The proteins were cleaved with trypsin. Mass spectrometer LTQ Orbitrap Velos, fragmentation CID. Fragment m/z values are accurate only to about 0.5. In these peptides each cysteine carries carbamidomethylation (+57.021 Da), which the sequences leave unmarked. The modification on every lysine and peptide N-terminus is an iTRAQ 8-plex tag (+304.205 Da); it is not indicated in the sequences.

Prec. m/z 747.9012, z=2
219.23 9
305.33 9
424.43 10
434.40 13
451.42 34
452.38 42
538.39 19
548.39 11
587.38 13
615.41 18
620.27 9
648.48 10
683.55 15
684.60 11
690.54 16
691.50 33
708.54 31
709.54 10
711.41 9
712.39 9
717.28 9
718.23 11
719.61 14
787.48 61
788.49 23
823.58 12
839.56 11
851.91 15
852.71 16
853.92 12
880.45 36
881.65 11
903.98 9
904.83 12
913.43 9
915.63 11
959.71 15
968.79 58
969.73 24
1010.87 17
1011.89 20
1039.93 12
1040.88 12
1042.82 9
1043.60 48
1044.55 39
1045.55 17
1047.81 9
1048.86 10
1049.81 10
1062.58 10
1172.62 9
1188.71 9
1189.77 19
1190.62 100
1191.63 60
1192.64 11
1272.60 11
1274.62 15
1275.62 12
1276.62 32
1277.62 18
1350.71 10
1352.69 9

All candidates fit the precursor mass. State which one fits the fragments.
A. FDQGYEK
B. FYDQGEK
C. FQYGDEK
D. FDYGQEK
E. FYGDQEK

The answer is FYGDQEK, option E.

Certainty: 0.99
Ion assignments:
- 424.43: a1
- 434.40: y1-NH3
- 451.42: y1
- 452.38: b1
- 587.38: a2
- 615.41: b2
- 691.50: y3-NH3
- 708.54: y3
- 709.54: y3 isotope
- 787.48: b4
- 788.49: b4 isotope
- 823.58: y4
- 880.45: y5
- 881.65: y5 isotope
- 915.63: b5
- 1043.60: y6